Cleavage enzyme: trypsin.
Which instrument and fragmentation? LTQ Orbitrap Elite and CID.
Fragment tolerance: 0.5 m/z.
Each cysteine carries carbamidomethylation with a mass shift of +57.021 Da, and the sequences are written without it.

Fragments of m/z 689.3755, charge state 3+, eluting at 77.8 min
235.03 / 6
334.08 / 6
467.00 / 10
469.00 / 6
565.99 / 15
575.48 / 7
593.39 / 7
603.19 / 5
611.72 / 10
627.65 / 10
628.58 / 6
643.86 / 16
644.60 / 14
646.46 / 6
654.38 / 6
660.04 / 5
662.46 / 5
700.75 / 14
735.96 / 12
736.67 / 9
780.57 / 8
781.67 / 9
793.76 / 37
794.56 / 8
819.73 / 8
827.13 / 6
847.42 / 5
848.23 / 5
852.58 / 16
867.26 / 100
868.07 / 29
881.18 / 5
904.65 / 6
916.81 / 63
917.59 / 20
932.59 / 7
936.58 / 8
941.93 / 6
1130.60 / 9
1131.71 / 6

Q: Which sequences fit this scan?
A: AYVFDALRPTPELSFALR 99%

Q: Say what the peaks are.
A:
  593.39 y5
  932.59 y8
  467.00 y8^2
  1130.60 y10
  565.99 y10^2
  643.86 y11^2
  700.75 y12^2
  735.96 y13^2
  793.76 y14^2
  867.26 y15^2
  916.81 y16^2
  611.72 y16^3
  235.03 b2
  780.57 b7
  936.58 b8
  469.00 b8^2
  575.48 y5-H2O
  881.18 b16-H2O^2
  1131.71 y10+i

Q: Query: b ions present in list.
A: b2, b7 and b8.